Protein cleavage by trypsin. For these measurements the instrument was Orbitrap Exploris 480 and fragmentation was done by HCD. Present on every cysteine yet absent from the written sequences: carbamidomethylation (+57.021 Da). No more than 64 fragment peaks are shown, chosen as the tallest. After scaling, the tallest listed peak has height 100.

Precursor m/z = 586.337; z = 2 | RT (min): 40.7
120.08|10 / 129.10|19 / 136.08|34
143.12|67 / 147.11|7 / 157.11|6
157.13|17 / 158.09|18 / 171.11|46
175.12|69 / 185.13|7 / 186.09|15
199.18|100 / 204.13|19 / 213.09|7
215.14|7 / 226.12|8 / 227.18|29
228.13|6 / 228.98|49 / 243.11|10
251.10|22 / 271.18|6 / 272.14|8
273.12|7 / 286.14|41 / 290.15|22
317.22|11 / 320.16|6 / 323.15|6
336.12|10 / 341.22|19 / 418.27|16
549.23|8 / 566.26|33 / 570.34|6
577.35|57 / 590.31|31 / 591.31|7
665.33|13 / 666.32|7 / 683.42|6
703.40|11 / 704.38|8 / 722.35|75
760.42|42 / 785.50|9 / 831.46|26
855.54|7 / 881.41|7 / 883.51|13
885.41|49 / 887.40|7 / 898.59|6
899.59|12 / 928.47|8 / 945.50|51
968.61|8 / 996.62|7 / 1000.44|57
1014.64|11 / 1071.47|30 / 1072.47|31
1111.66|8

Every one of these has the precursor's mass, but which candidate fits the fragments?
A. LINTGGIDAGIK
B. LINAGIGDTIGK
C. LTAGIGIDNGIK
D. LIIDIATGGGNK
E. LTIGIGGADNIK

Choice B, LINAGIGDTIGK. b and y ions matched to peaks: 6 for A, 11 for B, 3 for C, 3 for D and 2 for E.

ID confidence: 0.99
Fragment annotation: 199.18 = a2, 945.50 = y10, 760.42 = y8, 590.31 = y6, 227.18 = b2, 831.46 = y9, 204.13 = y2, 341.22 = b3, 129.10 = y1-H2O, 418.27 = y4, 317.22 = y3, 703.40 = y7, 243.11 = int(NAG), 928.47 = y10-NH3, 147.11 = y1, 228.13 = int(GIG)
Probable second peptide in the scan: VADYGVFEDR/2 at m/z 585.78, with 171.11 = b2, 175.12 = y1, 286.14 = b3, 290.15 = y2, 566.26 = y4, 722.35 = y6, 885.41 = y7, 1000.44 = y8, 1071.47 = y9